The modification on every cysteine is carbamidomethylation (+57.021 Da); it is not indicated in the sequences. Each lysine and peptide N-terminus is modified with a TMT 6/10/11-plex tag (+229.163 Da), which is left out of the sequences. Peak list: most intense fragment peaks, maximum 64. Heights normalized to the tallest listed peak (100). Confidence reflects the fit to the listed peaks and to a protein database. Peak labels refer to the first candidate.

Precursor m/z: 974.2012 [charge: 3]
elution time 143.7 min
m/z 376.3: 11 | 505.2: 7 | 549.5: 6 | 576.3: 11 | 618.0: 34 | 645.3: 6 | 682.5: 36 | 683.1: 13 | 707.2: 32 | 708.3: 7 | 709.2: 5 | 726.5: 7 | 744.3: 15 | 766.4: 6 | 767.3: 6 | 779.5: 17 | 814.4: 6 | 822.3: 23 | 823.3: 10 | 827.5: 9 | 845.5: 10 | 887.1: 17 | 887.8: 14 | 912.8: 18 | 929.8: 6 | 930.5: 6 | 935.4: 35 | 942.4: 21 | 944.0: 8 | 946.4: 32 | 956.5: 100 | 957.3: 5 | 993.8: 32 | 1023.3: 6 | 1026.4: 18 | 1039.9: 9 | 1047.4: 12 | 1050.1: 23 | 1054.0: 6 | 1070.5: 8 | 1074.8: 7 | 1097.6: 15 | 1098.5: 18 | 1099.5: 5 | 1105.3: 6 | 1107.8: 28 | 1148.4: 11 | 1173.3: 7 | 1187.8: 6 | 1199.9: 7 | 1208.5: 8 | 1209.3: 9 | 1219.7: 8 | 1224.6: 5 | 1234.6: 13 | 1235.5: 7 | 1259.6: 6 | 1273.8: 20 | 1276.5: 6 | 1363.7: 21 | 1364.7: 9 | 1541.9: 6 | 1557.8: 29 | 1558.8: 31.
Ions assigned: y1 +K (376.3), y2 +E (505.2), y3 +A (576.3), y4 +M (707.2), y5 +D (822.3), y6 +L (935.4), y9 +QNV (1276.5), y12 +PAI (1557.8), y12(2+) (779.5), y14(2+) +HE (912.8), y17(2+) +LVA (1054.0), b5 (814.4), b7 +LV (1026.4), b8 +A (1097.6), b9 +H (1234.6), b9(2+) (618.0), b10 +E (1363.7), b10(2+) (682.5), b12(2+) +PA (766.4), b14(2+) +IQ (887.1), b15(2+) +N (944.0), b16(2+) +V (993.8), b17(2+) +L (1050.1), b18(2+) +D (1107.8), b19(2+) +M (1173.3), b20(2+) +A (1208.5), b18-18(2+) (1098.5), y4+i (708.3), y5+i (823.3), b9+i (1235.5), b10+i (1364.7), y12+i (1558.8)
Call: RLEGELVAHEPAIQNVLDMAEK
Probability: 0.99
Mods: only the fixed ones; Matched intensity: 58%; Bond coverage: 15 of 21; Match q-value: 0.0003; Neutral mass: 2919.582 Da; Order not fixed by the main ion series: R1-E5, L6-V7, P11-A12

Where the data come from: Sample origin: Homo sapiens. The digesting enzyme was trypsin. Run on Orbitrap Fusion, fragmented with CID. Expect fragment mass errors of up to 0.5 m/z.